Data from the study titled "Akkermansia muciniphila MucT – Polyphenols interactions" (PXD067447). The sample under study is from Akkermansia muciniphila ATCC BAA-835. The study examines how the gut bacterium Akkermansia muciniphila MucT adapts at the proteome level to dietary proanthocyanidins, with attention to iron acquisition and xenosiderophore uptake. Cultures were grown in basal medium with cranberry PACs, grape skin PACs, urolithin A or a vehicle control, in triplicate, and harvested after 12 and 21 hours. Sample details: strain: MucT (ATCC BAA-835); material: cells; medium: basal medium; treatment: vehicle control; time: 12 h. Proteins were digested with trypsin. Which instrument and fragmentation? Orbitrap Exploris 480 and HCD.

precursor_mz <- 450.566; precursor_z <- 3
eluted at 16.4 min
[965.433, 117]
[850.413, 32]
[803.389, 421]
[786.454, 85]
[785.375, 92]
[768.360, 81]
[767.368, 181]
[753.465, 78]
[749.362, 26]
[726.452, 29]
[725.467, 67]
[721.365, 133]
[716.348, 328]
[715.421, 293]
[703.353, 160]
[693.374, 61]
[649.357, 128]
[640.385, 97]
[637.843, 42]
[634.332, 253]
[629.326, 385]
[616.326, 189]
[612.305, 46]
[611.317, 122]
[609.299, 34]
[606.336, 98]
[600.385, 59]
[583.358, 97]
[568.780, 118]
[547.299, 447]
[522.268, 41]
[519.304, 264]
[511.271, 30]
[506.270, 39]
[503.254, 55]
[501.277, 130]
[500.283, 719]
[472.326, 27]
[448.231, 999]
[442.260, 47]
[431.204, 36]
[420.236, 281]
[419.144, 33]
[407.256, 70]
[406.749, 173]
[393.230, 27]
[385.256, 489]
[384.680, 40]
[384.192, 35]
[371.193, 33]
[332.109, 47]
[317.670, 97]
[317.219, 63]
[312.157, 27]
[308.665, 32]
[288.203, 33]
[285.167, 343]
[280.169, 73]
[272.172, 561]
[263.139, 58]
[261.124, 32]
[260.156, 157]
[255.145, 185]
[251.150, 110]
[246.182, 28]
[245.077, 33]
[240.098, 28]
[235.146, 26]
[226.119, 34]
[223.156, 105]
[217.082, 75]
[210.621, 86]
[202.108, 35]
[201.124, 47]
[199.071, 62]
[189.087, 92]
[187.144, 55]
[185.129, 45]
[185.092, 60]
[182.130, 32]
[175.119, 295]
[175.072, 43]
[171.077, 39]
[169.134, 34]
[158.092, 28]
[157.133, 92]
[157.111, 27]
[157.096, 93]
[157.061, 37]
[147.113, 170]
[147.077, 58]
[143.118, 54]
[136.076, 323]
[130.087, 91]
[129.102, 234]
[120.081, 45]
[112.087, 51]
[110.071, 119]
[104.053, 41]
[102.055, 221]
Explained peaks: 175.119 [y1] | 272.172 [y2] | 385.256 [y3] | 500.283 [y4] | 629.326 [y5] | 803.389 [y7] | 285.167 [b2] | 448.231 [b3] | 547.299 [b4] | 634.332 [b5] | 317.670 [b5++] | 721.365 [b6] | 850.413 [b7] | 965.433 [b8] | 158.092 [y1-NH3] | 255.145 [y2-NH3] | 611.317 [y5-H2O] | 612.305 [y5-NH3] | 785.375 [y7-H2O] | 431.204 [b3-NH3] | 616.326 [b5-H2O] | 308.665 [b5-H2O++] | 703.353 [b6-H2O] | 420.236 [a3] | 519.304 [a4] | 606.336 [a5] | 147.077 [internal-SS-CO] | 157.061 [internal-SS-H2O] | 175.072 [internal-SS] | 189.087 [internal-SE-CO] | 199.071 [internal-SE-H2O] | 217.082 [internal-SE] | 235.146 [internal-YV-CO] | 245.077 [internal-ED] | 263.139 [internal-YV] | 332.109 [internal-SED] | 419.144 [internal-SSED] | 102.055 [imm. E] | 112.087 [imm. R-NH3] | 136.076 [imm. Y]
Matches:
#1 RQYVSSEDIPR (99%)
Molecular formula: C57H92N18O20; Calculated monoisotopic mass: 1348.6735 Da; Protein match: Small ribosomal subunit protein uS8 (rpsH, B2UQM4); Residues: 87-97; Organism: Akkermansia muciniphila; Measured neutral mass: 1348.676 Da